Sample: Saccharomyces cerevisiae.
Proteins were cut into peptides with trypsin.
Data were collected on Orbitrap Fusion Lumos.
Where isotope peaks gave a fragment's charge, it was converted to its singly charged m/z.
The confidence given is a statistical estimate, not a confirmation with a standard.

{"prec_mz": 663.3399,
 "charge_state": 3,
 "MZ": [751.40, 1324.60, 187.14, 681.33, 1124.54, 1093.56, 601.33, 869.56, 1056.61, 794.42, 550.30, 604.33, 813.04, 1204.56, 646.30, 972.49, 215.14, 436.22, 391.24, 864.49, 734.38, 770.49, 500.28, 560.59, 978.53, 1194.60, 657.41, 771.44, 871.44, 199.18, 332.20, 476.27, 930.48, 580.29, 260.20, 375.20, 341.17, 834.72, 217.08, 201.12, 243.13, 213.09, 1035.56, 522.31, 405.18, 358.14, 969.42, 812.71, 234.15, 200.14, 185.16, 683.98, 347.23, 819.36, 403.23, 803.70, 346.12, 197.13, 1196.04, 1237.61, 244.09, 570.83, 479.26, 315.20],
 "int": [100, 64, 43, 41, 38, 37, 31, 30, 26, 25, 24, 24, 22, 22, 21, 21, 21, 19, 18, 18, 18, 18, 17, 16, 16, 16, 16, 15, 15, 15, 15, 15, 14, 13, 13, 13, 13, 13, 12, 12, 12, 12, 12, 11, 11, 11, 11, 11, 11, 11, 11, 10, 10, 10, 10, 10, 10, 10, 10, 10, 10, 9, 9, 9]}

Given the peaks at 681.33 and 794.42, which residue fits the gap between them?
The interval measures 113.09 and matches leucine or isoleucine (L/I), residue mass 113.08.

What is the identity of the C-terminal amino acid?
K, that is, lysine.

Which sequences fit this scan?
ITHNTNITDNLFQELSK 0.99

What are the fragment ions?
y6 = 751.40, a2 = 187.14, b6 = 681.33, b10 = 1124.54, y9 = 1093.56, b7 = 794.42, y5 = 604.33, b2 = 215.14, y7 = 864.49, y6-NH3 = 734.38, y8 = 978.53, y10 = 1194.60, y4 = 476.27, int. NLF = 375.20, b6++ = 341.17, int. FQE = 405.18, y2 = 234.15, y3 = 347.23, b2-H2O = 197.13

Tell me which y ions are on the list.
y2, y3, y4, y5, y6, y7, y8, y9 and y10.

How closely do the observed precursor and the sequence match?
The m/z should be 663.3410 in theory, so the error is -1.6 ppm.

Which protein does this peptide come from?
SCF E3 ubiquitin ligase complex F-box protein GRR1 (GRR1, P24814), residues 551 to 567.